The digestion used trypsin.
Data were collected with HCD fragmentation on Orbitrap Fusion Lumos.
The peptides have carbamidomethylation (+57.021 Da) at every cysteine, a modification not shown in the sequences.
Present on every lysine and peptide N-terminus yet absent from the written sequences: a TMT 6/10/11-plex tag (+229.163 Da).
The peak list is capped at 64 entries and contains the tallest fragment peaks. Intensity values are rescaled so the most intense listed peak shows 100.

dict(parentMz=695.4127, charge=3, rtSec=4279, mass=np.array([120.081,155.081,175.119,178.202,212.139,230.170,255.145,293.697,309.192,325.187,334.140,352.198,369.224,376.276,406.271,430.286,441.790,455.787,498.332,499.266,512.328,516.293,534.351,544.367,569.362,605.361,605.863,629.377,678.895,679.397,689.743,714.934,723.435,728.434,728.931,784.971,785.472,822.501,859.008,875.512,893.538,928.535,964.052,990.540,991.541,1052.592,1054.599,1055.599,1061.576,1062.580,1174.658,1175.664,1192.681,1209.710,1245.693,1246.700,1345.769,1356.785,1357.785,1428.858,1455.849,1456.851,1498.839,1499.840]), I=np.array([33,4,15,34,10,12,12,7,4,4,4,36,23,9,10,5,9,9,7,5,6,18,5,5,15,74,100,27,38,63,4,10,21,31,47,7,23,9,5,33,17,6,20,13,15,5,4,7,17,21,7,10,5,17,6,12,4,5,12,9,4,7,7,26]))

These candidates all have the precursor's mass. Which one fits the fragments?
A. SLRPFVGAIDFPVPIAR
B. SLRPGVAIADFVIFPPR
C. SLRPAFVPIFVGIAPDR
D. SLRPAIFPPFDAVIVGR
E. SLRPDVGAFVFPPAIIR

It's B: SLRPGVAIADFVIFPPR.

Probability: 0.99
Peak annotations:
175.119  y1
369.224  y3
516.293  y4
629.377  y5
875.512  y7
990.540  y8
1061.576  y9
1174.658  y10
1245.693  y11
1498.839  y14
430.286  b2
293.697  b3++
455.787  b7++
512.328  b8++
1209.710  b10
605.361  b10++
1356.785  b11
678.895  b11++
1455.849  b12
784.971  b13++
255.145  y2-NH3
352.198  y3-NH3
499.266  y4-NH3
569.362  b3-NH3
723.435  b5-NH3
822.501  b6-NH3
893.538  b7-NH3
1192.681  b10-NH3
689.743  parent-NH3+++
155.081  int. PG
325.187  int. PGVA
334.140  int. ADF
120.081  immonium F
230.170  whole tag
605.863  b10++ iso1
679.397  b11++ iso1
991.541  y8 iso1
1062.580  y9 iso1
1175.664  y10 iso1